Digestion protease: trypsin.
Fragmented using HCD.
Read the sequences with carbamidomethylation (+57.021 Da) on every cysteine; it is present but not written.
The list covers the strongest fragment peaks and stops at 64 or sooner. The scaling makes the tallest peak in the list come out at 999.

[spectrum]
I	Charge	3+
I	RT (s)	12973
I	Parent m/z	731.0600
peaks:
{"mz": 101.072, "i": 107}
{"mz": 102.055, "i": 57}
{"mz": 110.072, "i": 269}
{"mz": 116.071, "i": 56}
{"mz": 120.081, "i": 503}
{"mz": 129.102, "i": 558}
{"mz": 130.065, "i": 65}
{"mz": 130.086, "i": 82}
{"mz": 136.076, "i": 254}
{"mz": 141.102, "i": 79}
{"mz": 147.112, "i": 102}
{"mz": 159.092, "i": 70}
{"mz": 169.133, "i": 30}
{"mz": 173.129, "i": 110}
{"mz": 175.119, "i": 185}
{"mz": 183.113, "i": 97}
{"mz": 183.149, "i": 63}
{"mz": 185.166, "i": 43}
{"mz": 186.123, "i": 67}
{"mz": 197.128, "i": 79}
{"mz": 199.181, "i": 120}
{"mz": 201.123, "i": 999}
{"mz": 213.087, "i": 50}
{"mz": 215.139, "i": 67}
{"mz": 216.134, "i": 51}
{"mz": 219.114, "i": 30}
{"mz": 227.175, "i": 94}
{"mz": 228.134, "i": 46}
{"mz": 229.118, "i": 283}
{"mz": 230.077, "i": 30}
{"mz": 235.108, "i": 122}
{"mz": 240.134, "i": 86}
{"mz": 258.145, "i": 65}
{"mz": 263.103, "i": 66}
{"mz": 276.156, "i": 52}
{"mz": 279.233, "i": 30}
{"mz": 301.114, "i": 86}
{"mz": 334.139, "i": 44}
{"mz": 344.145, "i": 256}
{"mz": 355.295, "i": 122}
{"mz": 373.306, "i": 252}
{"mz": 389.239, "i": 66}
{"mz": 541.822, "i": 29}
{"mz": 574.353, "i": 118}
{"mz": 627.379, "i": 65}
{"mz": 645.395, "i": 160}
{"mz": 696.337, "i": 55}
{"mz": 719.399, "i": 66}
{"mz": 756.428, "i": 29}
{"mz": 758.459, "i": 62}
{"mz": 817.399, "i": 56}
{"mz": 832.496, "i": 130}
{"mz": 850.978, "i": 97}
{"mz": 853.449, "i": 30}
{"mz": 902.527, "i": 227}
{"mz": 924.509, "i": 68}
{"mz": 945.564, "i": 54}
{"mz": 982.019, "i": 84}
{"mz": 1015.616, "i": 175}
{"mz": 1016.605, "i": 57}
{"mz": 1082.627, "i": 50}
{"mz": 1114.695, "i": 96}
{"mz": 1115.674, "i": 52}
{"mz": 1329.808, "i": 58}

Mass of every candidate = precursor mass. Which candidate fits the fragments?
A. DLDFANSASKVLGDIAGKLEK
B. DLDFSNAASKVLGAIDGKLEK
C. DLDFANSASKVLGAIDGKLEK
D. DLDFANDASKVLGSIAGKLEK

D, i.e. DLDFANDASKVLGSIAGKLEK. Matching b and y ions: 10 for A, 9 for B, 9 for C and 14 for D.

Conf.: 99%
Identified fragments: E immonium (102.055), F immonium (120.081), y1-H2O (129.102), y1-NH3 (130.086), y1 (147.112), internal GK (186.123), a2 (201.123), internal SK (216.134), internal FA (219.114), b2 (229.118), internal ND (230.077), internal DF-CO (235.108), y2-H2O (258.145), internal DF (263.103), y2 (276.156), internal AND (301.114), internal DFA (334.139), b3 (344.145), y3 (389.239), y5 (574.353), y6-H2O (627.379), y6 (645.395), y17^2 (850.978), y9 (902.527), y18^2 (924.509), y19^2 (982.019), y10 (1015.616), y11 (1114.695), y13 (1329.808)